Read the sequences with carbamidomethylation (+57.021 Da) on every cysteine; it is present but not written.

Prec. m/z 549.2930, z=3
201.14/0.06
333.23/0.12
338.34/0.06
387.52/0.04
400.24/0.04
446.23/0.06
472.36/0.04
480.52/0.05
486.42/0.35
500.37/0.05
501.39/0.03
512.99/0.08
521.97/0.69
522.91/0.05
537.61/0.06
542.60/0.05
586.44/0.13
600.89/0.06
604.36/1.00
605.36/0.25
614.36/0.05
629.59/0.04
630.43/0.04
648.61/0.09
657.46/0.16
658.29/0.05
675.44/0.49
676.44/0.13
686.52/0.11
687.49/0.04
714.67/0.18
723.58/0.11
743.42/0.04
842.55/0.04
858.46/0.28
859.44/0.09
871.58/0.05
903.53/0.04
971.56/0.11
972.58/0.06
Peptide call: TVAQTLEDLAGTIGEK
Posterior probability: 99%
Modified residues: none; Monoisotopic mass: 1644.8570 Da; Precursor error: +0.1 ppm; From protein: Elongation factor Ts (tsf, U1F3E8); Protein positions: 116-131; Order not shown by the fragments: T1-V2, A3-Q4, T5-L6, G11-T12, G14-K16
Peak assignments:
201.14/0.06 "b2"
333.23/0.12 "y3"
338.34/0.06 "y7^2"
387.52/0.04 "unassigned"
400.24/0.04 "b4"
446.23/0.06 "y4"
472.36/0.04 "unassigned"
480.52/0.05 "unassigned"
486.42/0.35 "b9^2"
500.37/0.05 "unassigned"
501.39/0.03 "unassigned"
512.99/0.08 "b10-H2O^2"
521.97/0.69 "b10^2"
522.91/0.05 "unassigned"
537.61/0.06 "unassigned"
542.60/0.05 "unassigned"
586.44/0.13 "a6 or y6-H2O"
600.89/0.06 "b12^2"
604.36/1.00 "y6"
605.36/0.25 "y6 M+1"
614.36/0.05 "b6"
629.59/0.04 "unassigned"
630.43/0.04 "unassigned"
648.61/0.09 "b13-H2O^2"
657.46/0.16 "b13^2 or y7-H2O"
658.29/0.05 "unassigned"
675.44/0.49 "y7"
676.44/0.13 "y7 M+1"
686.52/0.11 "unassigned"
687.49/0.04 "unassigned"
714.67/0.18 "unassigned"
723.58/0.11 "y14^2"
743.42/0.04 "b7"
842.55/0.04 "unassigned"
858.46/0.28 "b8"
859.44/0.09 "b8 M+1"
871.58/0.05 "unassigned"
903.53/0.04 "y9"
971.56/0.11 "b9"
972.58/0.06 "b9 M+1"

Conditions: Derived from Cutibacterium granulosum DSM 20700. Cleavage enzyme: trypsin. Peptides were fragmented with CID and the spectra were recorded on Orbitrap Fusion Lumos. Fragment m/z values are accurate only to about 0.5.